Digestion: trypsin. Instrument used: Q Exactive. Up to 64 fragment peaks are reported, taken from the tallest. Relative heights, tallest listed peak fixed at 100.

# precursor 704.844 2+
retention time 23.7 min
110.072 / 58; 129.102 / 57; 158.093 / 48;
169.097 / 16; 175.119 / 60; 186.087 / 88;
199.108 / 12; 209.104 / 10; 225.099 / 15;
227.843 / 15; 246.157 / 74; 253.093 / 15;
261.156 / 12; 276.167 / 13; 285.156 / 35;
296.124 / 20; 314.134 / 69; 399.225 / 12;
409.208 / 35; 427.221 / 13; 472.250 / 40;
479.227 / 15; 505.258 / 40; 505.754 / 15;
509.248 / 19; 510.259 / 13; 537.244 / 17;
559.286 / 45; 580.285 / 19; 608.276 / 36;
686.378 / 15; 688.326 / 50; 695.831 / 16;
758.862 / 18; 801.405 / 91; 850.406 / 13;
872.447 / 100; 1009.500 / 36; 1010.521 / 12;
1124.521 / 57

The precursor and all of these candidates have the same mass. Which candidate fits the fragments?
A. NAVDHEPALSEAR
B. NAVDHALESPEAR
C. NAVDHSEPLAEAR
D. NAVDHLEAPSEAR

Option B. Tally of matched b and y ions: 9 for A, 15 for B, 9 for C and 11 for D.

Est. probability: 0.99
Assignments: y1 175.12; y2 246.16; y4 472.25; y5 559.29; y6 688.33; y7 801.41; y8 872.45; y9 1009.50; y9 2+ 505.26; y10 1124.52; b2 186.09; b3 285.16; b5 537.24; b6 608.28; b8 850.41; b6-NH3 2+ 296.12; a2 158.09; a5 509.25; a6 580.29; prec-H2O 2+ 695.83; int(HA) 209.10; int(DH-CO) 225.10; int(DH) 253.09; int(ESP) 314.13; int(LESP) 427.22; Imm-H 110.07